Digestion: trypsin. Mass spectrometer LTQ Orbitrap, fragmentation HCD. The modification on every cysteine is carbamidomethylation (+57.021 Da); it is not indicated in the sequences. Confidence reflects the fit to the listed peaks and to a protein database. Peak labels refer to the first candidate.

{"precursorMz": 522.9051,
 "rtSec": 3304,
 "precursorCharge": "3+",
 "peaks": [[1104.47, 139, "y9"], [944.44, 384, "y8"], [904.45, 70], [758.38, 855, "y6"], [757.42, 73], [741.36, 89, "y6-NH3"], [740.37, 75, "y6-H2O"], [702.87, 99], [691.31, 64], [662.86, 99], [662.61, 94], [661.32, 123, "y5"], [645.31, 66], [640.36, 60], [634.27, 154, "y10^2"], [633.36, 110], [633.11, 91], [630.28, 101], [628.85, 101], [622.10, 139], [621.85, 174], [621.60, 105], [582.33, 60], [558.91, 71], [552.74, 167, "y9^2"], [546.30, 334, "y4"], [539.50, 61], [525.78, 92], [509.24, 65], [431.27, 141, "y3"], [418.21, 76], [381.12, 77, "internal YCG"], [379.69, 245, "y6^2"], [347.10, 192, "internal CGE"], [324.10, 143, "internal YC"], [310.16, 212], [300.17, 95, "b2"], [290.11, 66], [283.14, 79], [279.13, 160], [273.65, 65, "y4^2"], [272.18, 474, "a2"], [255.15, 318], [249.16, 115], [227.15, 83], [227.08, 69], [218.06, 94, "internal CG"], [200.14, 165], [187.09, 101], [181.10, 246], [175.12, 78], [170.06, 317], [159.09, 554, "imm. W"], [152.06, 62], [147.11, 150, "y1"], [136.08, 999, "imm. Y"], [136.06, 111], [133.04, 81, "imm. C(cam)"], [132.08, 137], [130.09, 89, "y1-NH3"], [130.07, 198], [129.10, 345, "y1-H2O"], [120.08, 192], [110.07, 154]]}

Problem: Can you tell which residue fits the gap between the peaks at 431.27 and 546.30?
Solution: The peaks are 115.03 apart, matching aspartate (D) with residue mass 115.03.

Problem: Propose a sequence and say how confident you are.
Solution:
* WLYCGEPDDRQK, probability 99%